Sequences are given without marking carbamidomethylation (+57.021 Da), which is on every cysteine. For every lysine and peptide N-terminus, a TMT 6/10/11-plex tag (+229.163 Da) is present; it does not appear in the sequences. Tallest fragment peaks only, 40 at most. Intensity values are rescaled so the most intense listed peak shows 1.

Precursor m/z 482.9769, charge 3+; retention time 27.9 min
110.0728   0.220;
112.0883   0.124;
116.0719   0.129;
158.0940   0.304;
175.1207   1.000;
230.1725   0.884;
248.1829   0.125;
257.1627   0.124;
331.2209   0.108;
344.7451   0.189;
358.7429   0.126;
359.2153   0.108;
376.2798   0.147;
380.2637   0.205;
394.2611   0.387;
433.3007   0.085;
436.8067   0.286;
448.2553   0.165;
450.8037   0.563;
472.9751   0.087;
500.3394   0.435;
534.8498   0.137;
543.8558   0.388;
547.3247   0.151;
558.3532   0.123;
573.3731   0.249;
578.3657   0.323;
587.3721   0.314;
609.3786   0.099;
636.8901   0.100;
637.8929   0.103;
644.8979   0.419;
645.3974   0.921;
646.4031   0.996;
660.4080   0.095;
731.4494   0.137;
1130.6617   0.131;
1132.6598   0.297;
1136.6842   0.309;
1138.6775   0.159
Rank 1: EKALVSSVR (secure, 99%)
Modifications: only the fixed ones | Chemical formula: C58[13C]8H117N15[15N]2O18 | Theoretical neutral mass: 1445.8972 Da | Error: +8.1 ppm | Matched intensity: 52% | Cleavages seen: 8 of 8 | Source protein: Albumin (Alb, P07724) | Location: 211-219 | Neutral mass: 1445.909 Da
Ion assignments: 112.0883 is immonium R-NH3; 158.0940 is y(1)-NH3; 175.1207 is y(1); 230.1725 is cleaved tag; 257.1627 is y(2)-NH3; 331.2209 is a(1); 358.7429 is b(2)(2+); 359.2153 is b(1); 394.2611 is b(3)(2+); 448.2553 is y(4); 450.8037 is b(4)(2+); 500.3394 is b(5)(2+); 534.8498 is b(6)-H2O(2+); 543.8558 is b(6)(2+); 547.3247 is y(5); 578.3657 is b(7)-H2O(2+); 587.3721 is b(7)(2+); 660.4080 is y(6); 731.4494 is y(7)

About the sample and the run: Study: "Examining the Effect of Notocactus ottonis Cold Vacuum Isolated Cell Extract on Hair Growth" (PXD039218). The sample: organism: Mus musculus; material: skin; treatment: vehicle (propylene glycol, ethanol, water); time: 1 week; fraction: 4. Proteins were cut into peptides with trypsin. The peptide ions were fragmented by HCD; the mass spectrometer was Q Exactive.